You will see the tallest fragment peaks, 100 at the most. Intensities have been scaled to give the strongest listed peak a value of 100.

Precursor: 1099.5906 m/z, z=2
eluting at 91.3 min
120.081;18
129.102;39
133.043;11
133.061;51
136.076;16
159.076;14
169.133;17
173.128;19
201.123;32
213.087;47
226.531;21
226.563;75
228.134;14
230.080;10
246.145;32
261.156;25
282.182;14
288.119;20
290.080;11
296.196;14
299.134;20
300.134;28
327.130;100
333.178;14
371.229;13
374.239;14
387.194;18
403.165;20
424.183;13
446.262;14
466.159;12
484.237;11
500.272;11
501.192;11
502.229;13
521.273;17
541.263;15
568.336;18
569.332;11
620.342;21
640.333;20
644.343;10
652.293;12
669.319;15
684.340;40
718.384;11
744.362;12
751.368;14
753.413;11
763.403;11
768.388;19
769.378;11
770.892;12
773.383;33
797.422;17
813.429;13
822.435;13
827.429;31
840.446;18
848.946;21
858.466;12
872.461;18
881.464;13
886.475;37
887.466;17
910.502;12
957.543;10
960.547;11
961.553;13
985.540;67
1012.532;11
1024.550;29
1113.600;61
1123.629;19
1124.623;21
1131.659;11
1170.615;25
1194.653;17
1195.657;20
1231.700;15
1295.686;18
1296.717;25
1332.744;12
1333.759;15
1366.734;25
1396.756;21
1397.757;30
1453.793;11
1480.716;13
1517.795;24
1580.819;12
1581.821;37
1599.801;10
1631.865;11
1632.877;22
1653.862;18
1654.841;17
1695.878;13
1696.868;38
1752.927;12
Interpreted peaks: y1 +N 133.061; y2 +L 246.145; y3 +S 333.178; y4 +I 446.262; b3 +IKE 371.229; b5 +IC[Carbamidomethyl] 644.343; b6 +E 773.383; b7 +L 886.475; b8 +V 985.540; b9 +Q 1113.600; b10 +G 1170.615; b12 +PV 1366.734; b13 +S 1453.793; b15 +AE 1653.862; b15^2 827.429; b16 +V 1752.927; y2-18 228.134; y13-17 1295.686; y16-18 1696.868; b13-18^2 718.384; b19-18^2 1024.550; a8 957.543; internal-SAE 288.119; internal-EIC[Carbamidomethyl] 403.165; Imm-C(cam) 133.043
Top hit: IKEIC[Carbamidomethyl]ELVQGPVSAEVISLN
Estimated confidence: 0.99
PTMs: carbamidomethylation on C5
Chemical formula: C96H164N24O32S
Bond coverage: 14 of 19
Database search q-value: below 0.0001
Organism: Fervidobacterium pennivorans

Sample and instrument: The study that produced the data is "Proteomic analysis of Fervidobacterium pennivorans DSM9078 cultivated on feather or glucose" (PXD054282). Sample source (organism): Fervidobacterium pennivorans DSM 9078. The sample: strain: DSM 9078; genome: CP003260. Proteolysis: trypsin. Mass spectrometer used: Orbitrap Exploris 480.